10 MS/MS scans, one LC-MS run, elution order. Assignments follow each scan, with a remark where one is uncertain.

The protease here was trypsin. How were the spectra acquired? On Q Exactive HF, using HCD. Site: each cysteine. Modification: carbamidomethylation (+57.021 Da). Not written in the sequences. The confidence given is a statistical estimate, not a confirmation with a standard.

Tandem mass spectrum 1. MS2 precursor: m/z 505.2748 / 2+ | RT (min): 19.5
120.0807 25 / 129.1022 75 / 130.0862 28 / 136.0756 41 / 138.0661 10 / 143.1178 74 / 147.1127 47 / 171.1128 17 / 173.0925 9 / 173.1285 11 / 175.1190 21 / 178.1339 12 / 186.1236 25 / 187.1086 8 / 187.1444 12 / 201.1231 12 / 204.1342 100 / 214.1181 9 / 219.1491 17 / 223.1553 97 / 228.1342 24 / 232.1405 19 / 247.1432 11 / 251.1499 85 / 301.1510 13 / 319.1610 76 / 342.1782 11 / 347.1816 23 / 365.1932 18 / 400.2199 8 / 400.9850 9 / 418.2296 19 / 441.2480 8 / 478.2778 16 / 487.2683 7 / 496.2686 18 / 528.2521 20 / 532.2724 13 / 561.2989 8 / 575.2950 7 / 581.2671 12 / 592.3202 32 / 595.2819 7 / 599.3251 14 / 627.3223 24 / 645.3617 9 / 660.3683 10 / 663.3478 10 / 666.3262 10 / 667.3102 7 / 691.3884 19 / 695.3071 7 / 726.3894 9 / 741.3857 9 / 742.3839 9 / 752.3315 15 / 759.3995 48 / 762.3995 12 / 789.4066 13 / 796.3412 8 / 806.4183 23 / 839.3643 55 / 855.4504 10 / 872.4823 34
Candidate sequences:
1) HLNINVN[Deamidated]GK	toss-up
2) HLNLNVN[Deamidated]GK	toss-up
Matched peaks for the first candidate: 129.1022 y1-H2O | 130.0862 y1-NH3 | 147.1127 y1 | 186.1236 y2-H2O | 187.1086 y2-NH3 | 204.1342 y2 | 214.1181 int(NV) | 223.1553 a2 | 228.1342 int(LN) | 251.1499 b2 | 301.1510 y3-H2O | 319.1610 y3 | 342.1782 int(NIN) | 347.1816 b3-H2O | 365.1932 b3 | 400.2199 y4-H2O | 418.2296 y4 | 441.2480 int(NINV) | 478.2778 b4 | 496.2686 prec-H2O 2+ | 532.2724 y5 | 575.2950 b5-NH3 | 592.3202 b5 | 645.3617 y6 | 691.3884 b6 | 759.3995 y7 | 806.4183 b7 | 855.4504 y8-NH3 | 872.4823 y8

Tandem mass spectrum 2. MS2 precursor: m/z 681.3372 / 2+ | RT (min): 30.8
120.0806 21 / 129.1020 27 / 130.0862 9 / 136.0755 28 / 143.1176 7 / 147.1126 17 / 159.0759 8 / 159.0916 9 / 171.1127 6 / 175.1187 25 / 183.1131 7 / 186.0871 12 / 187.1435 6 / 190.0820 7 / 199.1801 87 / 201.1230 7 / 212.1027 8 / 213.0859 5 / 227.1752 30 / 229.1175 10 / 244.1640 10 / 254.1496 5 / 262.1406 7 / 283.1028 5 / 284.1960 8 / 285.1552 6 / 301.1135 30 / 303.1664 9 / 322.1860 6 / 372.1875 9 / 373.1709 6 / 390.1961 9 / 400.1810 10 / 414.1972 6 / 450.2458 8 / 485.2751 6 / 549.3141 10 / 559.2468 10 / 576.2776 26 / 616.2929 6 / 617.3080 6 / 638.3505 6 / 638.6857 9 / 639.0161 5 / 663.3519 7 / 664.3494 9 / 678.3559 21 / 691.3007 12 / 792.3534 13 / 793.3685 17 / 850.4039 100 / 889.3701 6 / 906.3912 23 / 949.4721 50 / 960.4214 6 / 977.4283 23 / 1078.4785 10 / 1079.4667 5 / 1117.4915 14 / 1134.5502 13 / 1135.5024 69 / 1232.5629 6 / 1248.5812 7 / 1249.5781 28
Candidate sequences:
1) INGQVGDEVQFR	very likely
Mods: none; Formula: C58H92N18O20; Stretches of unproven order: I1-N2, G6-D7
Matched peaks: 120.0806 imm F | 175.1187 y1 | 285.1552 b3 | 322.1860 y2 | 400.1810 int(QVGD) | 450.2458 y3 | 549.3141 y4 | 616.2929 y11-NH3 2+ | 678.3559 y5 | 850.4039 y7 | 949.4721 y8 | 1134.5502 y10

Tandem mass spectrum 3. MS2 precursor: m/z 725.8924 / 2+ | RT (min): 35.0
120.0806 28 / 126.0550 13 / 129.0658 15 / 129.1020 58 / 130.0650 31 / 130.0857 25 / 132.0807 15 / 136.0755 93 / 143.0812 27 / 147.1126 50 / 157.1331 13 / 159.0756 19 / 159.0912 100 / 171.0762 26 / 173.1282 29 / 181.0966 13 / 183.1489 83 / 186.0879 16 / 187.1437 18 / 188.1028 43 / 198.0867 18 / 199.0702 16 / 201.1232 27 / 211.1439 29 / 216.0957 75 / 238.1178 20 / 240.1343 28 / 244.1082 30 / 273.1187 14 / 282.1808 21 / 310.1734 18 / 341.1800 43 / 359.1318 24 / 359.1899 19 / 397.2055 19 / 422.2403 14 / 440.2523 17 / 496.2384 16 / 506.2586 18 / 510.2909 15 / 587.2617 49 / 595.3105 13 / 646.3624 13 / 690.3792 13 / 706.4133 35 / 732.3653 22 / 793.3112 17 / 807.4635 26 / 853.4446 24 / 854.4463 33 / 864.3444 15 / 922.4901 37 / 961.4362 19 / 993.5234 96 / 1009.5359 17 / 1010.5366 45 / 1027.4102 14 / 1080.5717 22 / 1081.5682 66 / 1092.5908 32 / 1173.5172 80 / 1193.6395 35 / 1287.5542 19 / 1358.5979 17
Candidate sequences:
1) GTPIAGVYALGNTSK isolated at M+2	near certain
Mods: none; Formula: C64H105N17O21; Stretches of unproven order: G1-T2, P3-I4, G6-V7, A9-L10, G11-S14
Matched peaks: 129.1020 y1-H2O | 130.0857 y1-NH3 | 136.0755 imm Y | 147.1126 y1 | 159.0756 b2 | 238.1178 b3-H2O | 422.2403 b5-H2O | 440.2523 b5 | 506.2586 y5 | 690.3792 y7 | 853.4446 y8 | 854.4463 y8 13C | 1009.5359 y10 | 1010.5366 y10 13C | 1080.5717 y11 | 1081.5682 y11 13C

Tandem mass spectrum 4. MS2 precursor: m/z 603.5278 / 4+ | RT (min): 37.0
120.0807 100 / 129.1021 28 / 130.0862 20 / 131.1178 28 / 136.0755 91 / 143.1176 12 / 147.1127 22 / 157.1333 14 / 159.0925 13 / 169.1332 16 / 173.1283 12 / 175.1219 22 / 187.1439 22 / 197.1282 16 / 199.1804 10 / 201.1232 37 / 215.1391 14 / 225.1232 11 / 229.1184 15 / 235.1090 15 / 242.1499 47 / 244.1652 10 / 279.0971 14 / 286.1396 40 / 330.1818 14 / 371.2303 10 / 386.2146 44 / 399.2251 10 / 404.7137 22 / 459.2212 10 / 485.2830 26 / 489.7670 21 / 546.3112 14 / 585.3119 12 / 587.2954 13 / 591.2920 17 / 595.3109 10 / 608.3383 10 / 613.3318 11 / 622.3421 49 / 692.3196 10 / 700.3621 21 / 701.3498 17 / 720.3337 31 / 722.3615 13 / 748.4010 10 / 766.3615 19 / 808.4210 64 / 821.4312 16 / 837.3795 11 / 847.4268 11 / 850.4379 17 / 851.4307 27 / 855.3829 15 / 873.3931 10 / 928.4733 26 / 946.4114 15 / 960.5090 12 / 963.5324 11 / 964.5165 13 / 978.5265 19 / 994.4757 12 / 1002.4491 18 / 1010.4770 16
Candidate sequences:
1) LQYDFAN[Deamidated]GIHAYANMNMTHAK	likely
Matched peaks: 120.0807 imm F | 129.1021 y1-H2O | 130.0862 y1-NH3 | 136.0755 imm Y | 147.1127 y1 | 201.1232 y2-NH3 | 225.1232 b2-NH3 | 242.1499 b2 | 286.1396 int(N[Deamidated]GI) | 587.2954 y5 | 720.3337 b6-H2O | 837.3795 y15 2+

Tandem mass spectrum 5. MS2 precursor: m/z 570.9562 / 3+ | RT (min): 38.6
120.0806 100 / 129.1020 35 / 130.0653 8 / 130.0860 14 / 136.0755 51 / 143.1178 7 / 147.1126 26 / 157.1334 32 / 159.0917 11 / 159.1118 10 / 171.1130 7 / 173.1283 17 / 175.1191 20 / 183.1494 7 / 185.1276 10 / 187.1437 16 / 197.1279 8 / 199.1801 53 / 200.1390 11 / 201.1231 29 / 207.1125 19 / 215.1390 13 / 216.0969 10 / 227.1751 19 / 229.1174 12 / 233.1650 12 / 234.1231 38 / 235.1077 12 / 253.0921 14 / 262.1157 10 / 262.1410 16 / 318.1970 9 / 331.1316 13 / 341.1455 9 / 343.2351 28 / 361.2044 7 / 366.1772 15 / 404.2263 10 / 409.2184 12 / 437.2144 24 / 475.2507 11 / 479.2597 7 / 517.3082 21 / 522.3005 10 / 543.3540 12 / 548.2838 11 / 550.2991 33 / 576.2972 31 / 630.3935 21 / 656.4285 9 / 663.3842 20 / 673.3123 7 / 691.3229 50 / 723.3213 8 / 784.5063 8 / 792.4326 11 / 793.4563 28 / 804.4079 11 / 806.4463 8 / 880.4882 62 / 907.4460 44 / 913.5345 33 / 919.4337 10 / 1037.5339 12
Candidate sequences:
1) AIN[Deamidated]HILEDLDTNVDK	very likely
Mods: deamidation on N3; Formula: C73H119N19O28; Stretches of unproven order: A1-I2, N3-H4
Matched peaks: 129.1020 y1-H2O | 130.0860 y1-NH3 | 147.1126 y1 | 157.1334 a2 | 185.1276 b2 | 262.1410 y2 | 361.2044 y3 | 366.1772 int(IN[Deamidated]H) | 409.2184 a4 | 437.2144 b4 | 475.2507 y4 | 479.2597 int(IN[Deamidated]HI) | 522.3005 a5 | 550.2991 b5 | 576.2972 y5 | 663.3842 b6 | 673.3123 y6-H2O | 691.3229 y6 | 792.4326 b7 | 804.4079 y7 | 907.4460 b8 | 919.4337 y8

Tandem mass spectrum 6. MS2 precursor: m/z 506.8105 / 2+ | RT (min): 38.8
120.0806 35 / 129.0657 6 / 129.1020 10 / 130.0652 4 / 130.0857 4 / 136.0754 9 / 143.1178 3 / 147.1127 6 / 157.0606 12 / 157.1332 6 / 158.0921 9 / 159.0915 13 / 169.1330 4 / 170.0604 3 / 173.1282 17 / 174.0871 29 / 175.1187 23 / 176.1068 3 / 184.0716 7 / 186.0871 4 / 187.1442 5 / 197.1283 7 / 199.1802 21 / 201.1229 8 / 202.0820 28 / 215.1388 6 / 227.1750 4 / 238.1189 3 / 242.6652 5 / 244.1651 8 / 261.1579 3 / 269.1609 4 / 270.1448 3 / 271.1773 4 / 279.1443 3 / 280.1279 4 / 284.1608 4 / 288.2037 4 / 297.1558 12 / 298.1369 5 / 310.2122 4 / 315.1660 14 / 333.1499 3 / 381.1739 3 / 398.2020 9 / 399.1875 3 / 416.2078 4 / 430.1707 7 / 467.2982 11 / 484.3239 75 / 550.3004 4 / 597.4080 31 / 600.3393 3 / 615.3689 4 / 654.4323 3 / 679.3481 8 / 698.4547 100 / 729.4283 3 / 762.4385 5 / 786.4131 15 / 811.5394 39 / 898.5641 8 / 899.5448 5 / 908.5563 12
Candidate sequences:
1) NSLTLPVLR	near certain
Mods: none; Formula: C45H81N13O13; Stretches of unproven order: P6-V7
Matched peaks: 158.0921 y1-NH3 | 169.1330 int(PV-CO) | 173.1282 int(SL-CO) | 174.0871 a2 | 175.1187 y1 | 184.0716 b2-H2O | 187.1442 int(LT-CO) | 197.1283 int(PV) | 201.1229 int(SL) | 202.0820 b2 | 215.1388 int(LT) | 242.6652 y4 2+ | 271.1773 y2-NH3 | 288.2037 y2 | 297.1558 b3-H2O | 298.1369 b3-NH3 | 310.2122 int(LPV) | 315.1660 b3 | 398.2020 b4-H2O | 399.1875 b4-NH3 | 467.2982 y4-NH3 | 484.3239 y4 | 597.4080 y5 | 698.4547 y6 | 811.5394 y7 | 898.5641 y8

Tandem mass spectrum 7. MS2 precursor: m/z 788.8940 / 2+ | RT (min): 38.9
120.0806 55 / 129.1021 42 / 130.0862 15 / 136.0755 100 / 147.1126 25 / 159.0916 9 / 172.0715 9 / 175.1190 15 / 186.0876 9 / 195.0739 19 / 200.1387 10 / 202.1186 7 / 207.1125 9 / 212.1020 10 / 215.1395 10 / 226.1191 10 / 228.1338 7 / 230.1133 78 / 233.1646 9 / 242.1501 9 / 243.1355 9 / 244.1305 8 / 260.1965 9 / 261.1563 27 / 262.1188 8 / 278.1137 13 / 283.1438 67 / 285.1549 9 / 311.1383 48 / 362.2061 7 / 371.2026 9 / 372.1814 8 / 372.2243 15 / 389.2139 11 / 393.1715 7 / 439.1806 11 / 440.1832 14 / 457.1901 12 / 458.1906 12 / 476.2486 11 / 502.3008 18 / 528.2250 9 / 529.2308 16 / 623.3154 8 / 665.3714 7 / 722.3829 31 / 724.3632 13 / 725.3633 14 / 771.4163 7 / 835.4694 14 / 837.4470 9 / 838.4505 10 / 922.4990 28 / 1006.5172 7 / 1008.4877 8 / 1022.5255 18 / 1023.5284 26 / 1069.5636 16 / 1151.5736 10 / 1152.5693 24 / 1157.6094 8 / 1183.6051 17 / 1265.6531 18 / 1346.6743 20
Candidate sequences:
1) YFIEGQLTFNTNK isolated at M+2	likely
2) YFIEGQ[Deamidated]LTFNTNK isolated at M+1	long shot
Matched peaks for the first candidate: 120.0806 imm F | 129.1021 y1-H2O | 130.0862 y1-NH3 | 136.0755 imm Y | 147.1126 y1 | 244.1305 y2-NH3 | 261.1563 y2 | 283.1438 a2 | 311.1383 b2 | 362.2061 y3 | 476.2486 y4 | 623.3154 y5 | 724.3632 y6 | 725.3633 y6 13C | 837.4470 y7 | 838.4505 y7 13C | 1022.5255 y9 | 1023.5284 y9 13C | 1151.5736 y10 | 1152.5693 y10 13C

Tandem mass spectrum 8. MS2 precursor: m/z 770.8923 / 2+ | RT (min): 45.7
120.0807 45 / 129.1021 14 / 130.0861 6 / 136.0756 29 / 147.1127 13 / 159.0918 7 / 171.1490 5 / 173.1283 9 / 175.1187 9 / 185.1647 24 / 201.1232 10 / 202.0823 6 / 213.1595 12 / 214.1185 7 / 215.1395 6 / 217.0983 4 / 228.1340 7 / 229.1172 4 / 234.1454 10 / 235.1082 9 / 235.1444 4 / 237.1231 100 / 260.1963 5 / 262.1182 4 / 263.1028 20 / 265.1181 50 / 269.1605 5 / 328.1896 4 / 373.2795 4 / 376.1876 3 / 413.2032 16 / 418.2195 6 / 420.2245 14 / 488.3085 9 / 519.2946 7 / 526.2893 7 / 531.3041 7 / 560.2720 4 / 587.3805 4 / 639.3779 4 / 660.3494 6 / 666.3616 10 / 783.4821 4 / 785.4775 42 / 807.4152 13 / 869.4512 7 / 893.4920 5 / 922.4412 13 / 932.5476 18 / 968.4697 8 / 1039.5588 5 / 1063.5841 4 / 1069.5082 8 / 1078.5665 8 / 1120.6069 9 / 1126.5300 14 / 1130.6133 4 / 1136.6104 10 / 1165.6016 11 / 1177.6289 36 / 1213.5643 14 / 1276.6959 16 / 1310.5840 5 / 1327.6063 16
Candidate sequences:
1) VLNSGFDFELGWR isolated at M+1	very likely
Mods: none; Formula: C72H102N18O20; Stretches of unproven order: V1-L2, G11-W12
Matched peaks: 120.0807 imm F | 159.0918 imm W | 175.1187 y1 | 185.1647 a2 | 213.1595 b2 | 418.2195 y3 | 531.3041 y4 | 660.3494 y5 | 807.4152 y6 | 922.4412 y7 | 1069.5082 y8 | 1126.5300 y9 | 1213.5643 y10 | 1310.5840 y11-NH3 | 1327.6063 y11

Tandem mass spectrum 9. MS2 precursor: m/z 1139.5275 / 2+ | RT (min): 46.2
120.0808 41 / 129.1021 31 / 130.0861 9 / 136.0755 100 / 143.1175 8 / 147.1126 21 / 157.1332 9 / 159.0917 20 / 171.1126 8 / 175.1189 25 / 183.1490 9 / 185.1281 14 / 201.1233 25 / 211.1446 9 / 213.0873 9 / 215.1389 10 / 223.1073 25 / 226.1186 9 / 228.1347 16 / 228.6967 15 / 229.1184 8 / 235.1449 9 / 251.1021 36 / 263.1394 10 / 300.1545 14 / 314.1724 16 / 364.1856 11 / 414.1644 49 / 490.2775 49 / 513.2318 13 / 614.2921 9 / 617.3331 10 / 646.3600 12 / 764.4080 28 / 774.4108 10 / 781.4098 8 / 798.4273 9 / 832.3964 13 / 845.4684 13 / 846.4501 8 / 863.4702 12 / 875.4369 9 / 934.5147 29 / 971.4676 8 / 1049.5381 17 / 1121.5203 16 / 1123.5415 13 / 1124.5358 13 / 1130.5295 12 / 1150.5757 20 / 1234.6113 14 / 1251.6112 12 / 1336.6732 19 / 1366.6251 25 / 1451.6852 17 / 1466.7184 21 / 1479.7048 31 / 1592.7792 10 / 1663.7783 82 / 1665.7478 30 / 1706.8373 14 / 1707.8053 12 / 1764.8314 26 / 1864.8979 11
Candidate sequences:
1) SYYVTPDDWTDAVFQNSLR isolated at M+1	near certain
Mods: none; Formula: C103H145N25O34; Stretches of unproven order: S1-Y2, P6-D7, Q15-L18
Matched peaks: 120.0808 imm F | 136.0755 imm Y | 143.1175 int(AV-CO) | 159.0917 imm W | 171.1126 int(AV) | 175.1189 y1 | 201.1233 int(VT) | 213.0873 int(PD) | 223.1073 a2 | 235.1449 int(YV-CO) | 251.1021 b2 | 263.1394 int(YV) | 364.1856 int(YVT) | 414.1644 b3 | 513.2318 b4 | 614.2921 b5 | 617.3331 y5 | 764.4080 y6 | 832.3964 y14 2+ | 845.4684 y7-H2O | 846.4501 y7-NH3 | 863.4702 y7 | 934.5147 y8 | 1049.5381 y9 | 1130.5295 prec-NH3 2+ | 1150.5757 y10 | 1336.6732 y11 | 1451.6852 y12 | 1663.7783 y14 | 1764.8314 y15

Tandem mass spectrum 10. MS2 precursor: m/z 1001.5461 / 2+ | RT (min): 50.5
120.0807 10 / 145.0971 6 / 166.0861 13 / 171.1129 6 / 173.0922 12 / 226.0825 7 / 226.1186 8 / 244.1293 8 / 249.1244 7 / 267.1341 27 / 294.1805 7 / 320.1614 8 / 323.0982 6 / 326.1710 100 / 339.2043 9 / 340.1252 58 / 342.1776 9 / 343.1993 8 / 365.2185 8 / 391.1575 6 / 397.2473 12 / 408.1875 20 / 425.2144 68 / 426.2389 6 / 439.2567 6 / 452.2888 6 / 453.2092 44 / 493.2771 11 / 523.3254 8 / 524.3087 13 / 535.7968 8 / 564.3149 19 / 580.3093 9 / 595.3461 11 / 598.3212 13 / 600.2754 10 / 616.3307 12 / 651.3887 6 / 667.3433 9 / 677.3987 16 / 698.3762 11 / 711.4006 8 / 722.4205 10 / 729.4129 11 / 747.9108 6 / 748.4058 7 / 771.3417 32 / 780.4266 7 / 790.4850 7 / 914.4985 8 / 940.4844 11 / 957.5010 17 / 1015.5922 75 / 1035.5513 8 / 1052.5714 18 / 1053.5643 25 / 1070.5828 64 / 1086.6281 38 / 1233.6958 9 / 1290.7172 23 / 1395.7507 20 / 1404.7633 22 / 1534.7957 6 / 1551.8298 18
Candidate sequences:
1) LAGTSSVINNLPLDVVAATF	very likely
Mods: none; Formula: C90H148N22O29; Stretches of unproven order: L1-T4, S5-V7, P12-D14, V15-A18
Matched peaks: 120.0807 imm F | 166.0861 y1 | 226.1186 int(AAT-H2O) | 244.1293 int(AAT) | 249.1244 y2-H2O | 267.1341 y2 | 320.1614 y3-H2O | 326.1710 int(PLD) | 342.1776 int(INN) | 343.1993 b4 | 439.2567 int(LPLD) | 524.3087 int(PLDVV) | 595.3461 int(PLDVVA) | 598.3212 b7-H2O | 616.3307 b7 | 711.4006 b8-H2O | 729.4129 b8 | 914.4985 y9-H2O | 957.5010 b10 | 1052.5714 b11-H2O | 1053.5643 b11-NH3 | 1070.5828 b11 | 1395.7507 b14